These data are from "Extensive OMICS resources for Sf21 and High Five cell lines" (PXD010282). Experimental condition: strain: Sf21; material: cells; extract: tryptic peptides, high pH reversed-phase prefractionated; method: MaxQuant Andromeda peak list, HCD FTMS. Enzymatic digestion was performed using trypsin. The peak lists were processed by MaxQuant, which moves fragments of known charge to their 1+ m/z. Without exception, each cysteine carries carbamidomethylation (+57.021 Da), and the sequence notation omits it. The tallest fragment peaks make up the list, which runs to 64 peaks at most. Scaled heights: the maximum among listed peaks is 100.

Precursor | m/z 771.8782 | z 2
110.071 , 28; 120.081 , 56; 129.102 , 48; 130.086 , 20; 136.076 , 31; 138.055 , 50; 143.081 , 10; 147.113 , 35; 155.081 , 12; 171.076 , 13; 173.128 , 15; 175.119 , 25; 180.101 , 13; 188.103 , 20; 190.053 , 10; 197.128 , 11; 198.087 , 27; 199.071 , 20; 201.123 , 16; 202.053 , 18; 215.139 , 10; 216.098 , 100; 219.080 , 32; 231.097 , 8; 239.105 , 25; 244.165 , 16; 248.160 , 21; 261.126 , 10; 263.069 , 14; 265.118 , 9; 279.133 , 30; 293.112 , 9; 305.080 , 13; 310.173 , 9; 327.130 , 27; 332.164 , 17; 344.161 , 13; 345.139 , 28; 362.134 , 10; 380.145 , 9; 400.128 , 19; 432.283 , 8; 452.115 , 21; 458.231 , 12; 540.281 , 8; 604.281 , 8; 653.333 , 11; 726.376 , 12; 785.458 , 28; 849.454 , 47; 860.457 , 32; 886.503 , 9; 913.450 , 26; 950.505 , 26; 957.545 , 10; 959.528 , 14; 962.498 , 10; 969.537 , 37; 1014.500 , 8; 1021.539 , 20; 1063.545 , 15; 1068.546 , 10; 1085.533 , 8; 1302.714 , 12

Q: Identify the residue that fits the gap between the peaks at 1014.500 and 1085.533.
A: The interval measures 71.033 and matches alanine (A), residue mass 71.037.

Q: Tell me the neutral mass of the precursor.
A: In daltons, 1541.742, from (m/z − 1.00728) × 2.

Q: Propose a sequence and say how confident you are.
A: NTELATPVM(ox)M(ox)LYK - almost certain

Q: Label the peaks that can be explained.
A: b2+ (216.098) | y1-H2O+ (129.102) | y7-CH4SO+ (849.454) | y1+ (147.113) | imm. Y (136.076) | b3+ (345.139) | b2-H2O+ (198.087) | b3-H2O+ (327.130) | y7+ (913.450) | y8-CH4SO+ (950.505) | a2+ (188.103) | y1-NH3+ (130.086) | b2-NH3+ (199.071) | y9-CH4SO+ (1021.539) | int(PVM(ox)) (344.161) | y5-CH4SO+ (653.333) | y2+ (310.173) | y8+ (1014.500) | int(PVM(ox)M(ox)L) (604.281) | y9+ (1085.533)

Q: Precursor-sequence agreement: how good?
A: The calculated m/z equals 771.8808; accordingly, the error equals -3.3 ppm.

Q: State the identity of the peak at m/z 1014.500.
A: What appears at m/z 1014.500 is y8+, namely the last 8 residues (TPVMMLYK), charge 1+.

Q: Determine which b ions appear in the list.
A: b2 and b3.

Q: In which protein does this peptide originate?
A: CCR4-NOT transcription complex subunit 1 (LOC118264049, A0A9R0EGU2, Spodoptera frugiperda), residues 2095 to 2107 (shared; other genes: 1).